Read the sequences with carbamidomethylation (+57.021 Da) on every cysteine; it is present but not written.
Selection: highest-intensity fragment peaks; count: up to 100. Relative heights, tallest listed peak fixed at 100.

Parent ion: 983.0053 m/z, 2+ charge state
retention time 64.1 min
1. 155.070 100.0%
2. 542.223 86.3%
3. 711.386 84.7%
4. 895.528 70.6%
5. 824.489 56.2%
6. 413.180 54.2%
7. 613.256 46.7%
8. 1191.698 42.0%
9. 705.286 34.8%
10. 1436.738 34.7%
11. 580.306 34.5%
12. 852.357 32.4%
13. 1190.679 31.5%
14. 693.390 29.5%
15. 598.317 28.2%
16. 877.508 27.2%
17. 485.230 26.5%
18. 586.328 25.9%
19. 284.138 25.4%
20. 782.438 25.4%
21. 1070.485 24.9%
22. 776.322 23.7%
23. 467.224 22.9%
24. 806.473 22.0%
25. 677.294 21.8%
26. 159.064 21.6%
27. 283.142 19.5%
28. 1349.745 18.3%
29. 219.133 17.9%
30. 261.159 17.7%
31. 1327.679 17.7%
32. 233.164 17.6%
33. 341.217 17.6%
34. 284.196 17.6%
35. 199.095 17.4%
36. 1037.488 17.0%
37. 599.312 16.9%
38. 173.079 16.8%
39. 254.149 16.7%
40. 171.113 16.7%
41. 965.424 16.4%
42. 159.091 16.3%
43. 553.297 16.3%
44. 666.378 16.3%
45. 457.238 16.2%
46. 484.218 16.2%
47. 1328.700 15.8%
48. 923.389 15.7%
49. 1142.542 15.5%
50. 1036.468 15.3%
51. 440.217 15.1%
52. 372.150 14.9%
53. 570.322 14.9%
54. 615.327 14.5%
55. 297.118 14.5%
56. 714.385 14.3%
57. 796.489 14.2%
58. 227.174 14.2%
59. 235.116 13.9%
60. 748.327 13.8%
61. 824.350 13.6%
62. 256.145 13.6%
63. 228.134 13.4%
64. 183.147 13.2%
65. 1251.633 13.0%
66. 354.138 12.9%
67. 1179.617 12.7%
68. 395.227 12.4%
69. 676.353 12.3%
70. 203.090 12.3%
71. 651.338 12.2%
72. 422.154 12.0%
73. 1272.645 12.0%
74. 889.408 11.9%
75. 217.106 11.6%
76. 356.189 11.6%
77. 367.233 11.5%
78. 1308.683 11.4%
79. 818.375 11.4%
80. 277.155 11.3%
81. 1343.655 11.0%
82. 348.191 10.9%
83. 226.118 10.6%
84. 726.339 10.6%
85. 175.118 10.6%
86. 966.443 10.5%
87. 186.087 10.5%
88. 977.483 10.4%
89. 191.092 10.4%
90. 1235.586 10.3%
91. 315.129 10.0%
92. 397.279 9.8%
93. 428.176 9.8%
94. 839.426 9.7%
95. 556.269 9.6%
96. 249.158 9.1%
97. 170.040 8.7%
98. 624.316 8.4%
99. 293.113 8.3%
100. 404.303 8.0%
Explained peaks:
219.133,y2
1070.485,y8
315.129,b3
372.150,b4
485.230,b5
598.317,b6
824.489,b8
895.528,b9
1436.738,b13
348.191,y3-H2O
297.118,b3-H2O
354.138,b4-H2O
467.224,b5-H2O
580.306,b6-H2O
693.390,b7-H2O
806.473,b8-H2O
877.508,b9-H2O
457.238,a5
570.322,a6
796.489,a8
284.196,int(GIL)
397.279,int(GILL)
413.180,int(PWE)
422.154,int(EEY)
484.218,int(APWE)
542.223,int(PWEE)
705.286,int(PWEEY)
852.357,int(PWEEYF)
159.091,immonium W
Candidates, best first: {"EGQGILLLAPWEEYFLS": "almost certain, 99%"}
PTMs: none
Calculated mass: 1963.9931 Da
Precursor error: +1.5 ppm
Backbone bonds with an ion: 8 of 16
Observed mass: 1963.996 Da
Cleavage: one end was not made by the enzyme
Residues whose order the peaks leave open: E1-Q3, P10-E13, Y14-F15, L16-S17

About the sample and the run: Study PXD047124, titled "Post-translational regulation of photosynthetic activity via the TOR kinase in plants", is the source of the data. Species of origin: Nicotiana benthamiana. Proteolytic enzyme: trypsin. The instrument in this experiment was Q Exactive; ions were fragmented by HCD.